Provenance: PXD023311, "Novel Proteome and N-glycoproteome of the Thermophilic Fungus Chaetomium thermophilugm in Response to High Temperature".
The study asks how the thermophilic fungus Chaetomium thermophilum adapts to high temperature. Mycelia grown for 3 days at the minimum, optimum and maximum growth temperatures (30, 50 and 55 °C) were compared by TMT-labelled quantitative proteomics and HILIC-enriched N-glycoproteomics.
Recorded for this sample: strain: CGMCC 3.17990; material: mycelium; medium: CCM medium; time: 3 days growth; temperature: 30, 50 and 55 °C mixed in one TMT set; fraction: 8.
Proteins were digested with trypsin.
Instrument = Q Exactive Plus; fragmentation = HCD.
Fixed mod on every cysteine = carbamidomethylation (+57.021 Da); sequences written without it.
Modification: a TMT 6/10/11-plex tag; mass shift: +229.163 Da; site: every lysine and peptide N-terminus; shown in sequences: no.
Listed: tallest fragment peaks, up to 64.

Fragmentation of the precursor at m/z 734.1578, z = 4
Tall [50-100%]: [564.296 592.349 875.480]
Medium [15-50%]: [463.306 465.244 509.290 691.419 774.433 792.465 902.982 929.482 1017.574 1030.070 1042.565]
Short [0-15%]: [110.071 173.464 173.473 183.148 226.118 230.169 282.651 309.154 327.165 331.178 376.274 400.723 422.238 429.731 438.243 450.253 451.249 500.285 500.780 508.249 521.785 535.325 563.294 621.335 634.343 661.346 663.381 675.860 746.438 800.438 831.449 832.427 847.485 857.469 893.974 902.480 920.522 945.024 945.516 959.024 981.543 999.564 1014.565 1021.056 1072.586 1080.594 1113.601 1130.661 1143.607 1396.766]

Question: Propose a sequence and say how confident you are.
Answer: GYNPLTPPNLLQHEIPQTVESK (99%)

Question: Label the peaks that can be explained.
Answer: 376.274 [y1] | 463.306 [y2] | 592.349 [y3] | 691.419 [y4] | 792.465 [y5] | 920.522 [y6] | 1017.574 [y7] | 509.290 [y7^2] | 1130.661 [y8] | 1396.766 [y10] | 981.543 [y15^2] | 1030.070 [y16^2] | 1080.594 [y17^2] | 450.253 [b2] | 564.296 [b3] | 661.346 [b4] | 774.433 [b5] | 875.480 [b6] | 902.480 [b14^2] | 959.024 [b15^2] | 999.564 [y7-H2O] | 500.285 [y7-H2O^2] | 500.780 [y7-NH3^2] | 1021.056 [y16-H2O^2] | 857.469 [b6-H2O] | 893.974 [b14-NH3^2] | 746.438 [a5] | 847.485 [a6] | 226.118 [internal PQ] | 309.154 [internal PPN] | 327.165 [internal PQT] | 422.238 [internal PPNL] | 508.249 [internal LQHE] | 535.325 [internal PPNLL] | 663.381 [internal PPNLLQ] | 110.071 [imm H] | 230.169 [tag ion] | 902.982 [b14^2+i]

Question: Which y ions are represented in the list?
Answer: y1, y2, y3, y4, y5, y6, y7, y8, y10, y15, y16 and y17.